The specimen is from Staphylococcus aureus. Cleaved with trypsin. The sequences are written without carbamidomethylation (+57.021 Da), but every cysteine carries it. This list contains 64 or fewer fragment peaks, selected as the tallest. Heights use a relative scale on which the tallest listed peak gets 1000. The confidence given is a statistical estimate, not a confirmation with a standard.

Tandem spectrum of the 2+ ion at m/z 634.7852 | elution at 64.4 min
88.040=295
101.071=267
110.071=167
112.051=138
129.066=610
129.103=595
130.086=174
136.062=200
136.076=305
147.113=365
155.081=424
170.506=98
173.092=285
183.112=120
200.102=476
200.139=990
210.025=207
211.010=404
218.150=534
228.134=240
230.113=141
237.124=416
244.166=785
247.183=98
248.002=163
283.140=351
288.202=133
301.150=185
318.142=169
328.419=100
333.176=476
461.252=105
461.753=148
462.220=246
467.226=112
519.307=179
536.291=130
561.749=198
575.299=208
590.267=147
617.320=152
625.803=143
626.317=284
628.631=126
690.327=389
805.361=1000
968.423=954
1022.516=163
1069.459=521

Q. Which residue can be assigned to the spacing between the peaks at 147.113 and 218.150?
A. gap=71.037; residue=alanine (A); residue mass=71.037

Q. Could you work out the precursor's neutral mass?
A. 1267.556 Da. Working: subtract the proton mass 1.00728 from the m/z, then multiply by 2.

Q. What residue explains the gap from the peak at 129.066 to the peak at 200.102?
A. The spacing of 71.036 matches alanine (A), whose residue mass is 71.037.

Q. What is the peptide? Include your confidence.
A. AGATYDDIEDAK
Estimated confidence: 99%
Not ruled out: none close

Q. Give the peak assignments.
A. 147.11 [y1] | 218.15 [y2] | 333.18 [y3] | 462.22 [y4] | 575.30 [y5] | 690.33 [y6] | 805.36 [y7] | 968.42 [y8] | 1069.46 [y9] | 129.07 [b2] | 200.10 [b3] | 301.15 [b4] | 129.10 [y1-18] | 130.09 [y1-17] | 200.14 [y2-18] | 561.75 [y10-18(2+)] | 590.27 [y11-18(2+)] | 283.14 [b4-18] | 101.07 [a2] | 155.08 [int(AT-18)] | 173.09 [int(AT)] | 230.11 [int(GAT)] | 88.04 [imm(D)] | 136.08 [imm(Y)]

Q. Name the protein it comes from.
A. Serine-protein kinase RsbW (rsbW, P0C1V2), residues 33 to 44 (other genes whose proteins hold it: 1).

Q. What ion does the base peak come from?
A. The ion y7 gives the peak at m/z 805.361; it corresponds to the last 7 residues (DDIEDAK), charge 1+.